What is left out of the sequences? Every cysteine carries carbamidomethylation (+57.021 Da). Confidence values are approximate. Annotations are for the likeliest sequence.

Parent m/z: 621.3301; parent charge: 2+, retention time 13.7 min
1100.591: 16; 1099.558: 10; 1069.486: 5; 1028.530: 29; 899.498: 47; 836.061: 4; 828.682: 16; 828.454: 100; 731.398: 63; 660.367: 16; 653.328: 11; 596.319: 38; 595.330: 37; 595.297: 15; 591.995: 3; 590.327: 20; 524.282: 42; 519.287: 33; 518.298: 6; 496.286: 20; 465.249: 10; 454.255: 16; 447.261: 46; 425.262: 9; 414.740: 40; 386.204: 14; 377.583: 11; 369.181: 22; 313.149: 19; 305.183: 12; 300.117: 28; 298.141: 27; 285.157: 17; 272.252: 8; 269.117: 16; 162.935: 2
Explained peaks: y3+ +ASK = 305.183; y5+ +AA = 447.261; y6+ +A = 518.298; y8+ +AA = 660.367; y9+ +A = 731.398; y10+ +P = 828.454; y10++ = 414.740; y11+ +A = 899.498; y12+ +E = 1028.530; y13+ +A = 1099.558; b8+ = 653.328; internal AAAA = 285.157; internal EAP = 298.141; internal AEAP = 369.181
Peptide call: AAAEAPAAAAAAASK, probability 0.99
Modified residues: none; Elemental formula: C52H88N16O19; Calculated monoisotopic mass: 1240.6412 Da; Precursor mass error: +3.6 ppm; Bond coverage: 10 of 14; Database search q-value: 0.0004; From protein: Cytochrome c peroxidase, mitochondrial (CHLRE_09g401886v5, A0A2K3DF40); Organism: Chlamydomonas reinhardtii; Precursor neutral mass: 1240.646 Da; Order not fixed by the main ion series: A13-K15

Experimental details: Derived from Chlamydomonas reinhardtii. Sample details: material: purified mitochondria; extract: immunoprecipitation eluate. Enzyme: trypsin. Analysis was carried out on Q Exactive.